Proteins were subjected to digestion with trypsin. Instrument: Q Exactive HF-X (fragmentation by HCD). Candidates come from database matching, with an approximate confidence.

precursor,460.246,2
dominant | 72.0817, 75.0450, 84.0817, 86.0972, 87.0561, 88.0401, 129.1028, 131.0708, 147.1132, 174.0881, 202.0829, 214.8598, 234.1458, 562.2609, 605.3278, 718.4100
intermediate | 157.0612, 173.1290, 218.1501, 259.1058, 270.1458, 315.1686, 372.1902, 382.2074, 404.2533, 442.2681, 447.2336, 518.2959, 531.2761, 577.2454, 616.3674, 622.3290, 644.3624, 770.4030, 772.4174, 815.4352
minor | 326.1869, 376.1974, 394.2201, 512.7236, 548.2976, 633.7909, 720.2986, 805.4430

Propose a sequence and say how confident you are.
{"NSLSNGISK": "almost certain, 98%"}

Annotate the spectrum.
imm. L/I: 86.0972
y6: 605.3278
y1-H2O: 129.1028
y1: 147.1132
a2: 174.0881
a1: 87.0561
b2: 202.0829
y2: 234.1458
y7: 718.4100
imm. K-NH3: 84.0817
y4: 404.2533
b3: 315.1686
y5: 518.2959
int SNG: 259.1058
int LSNG: 372.1902
y8: 805.4430
y8-H2O(2+): 394.2201

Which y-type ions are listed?
y1, y2, y4, y5, y6, y7 and y8.

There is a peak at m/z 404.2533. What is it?
Peak at m/z 404.2533, assigned y4: the last 4 residues (GISK), charge 1+.

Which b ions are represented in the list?
b2 and b3.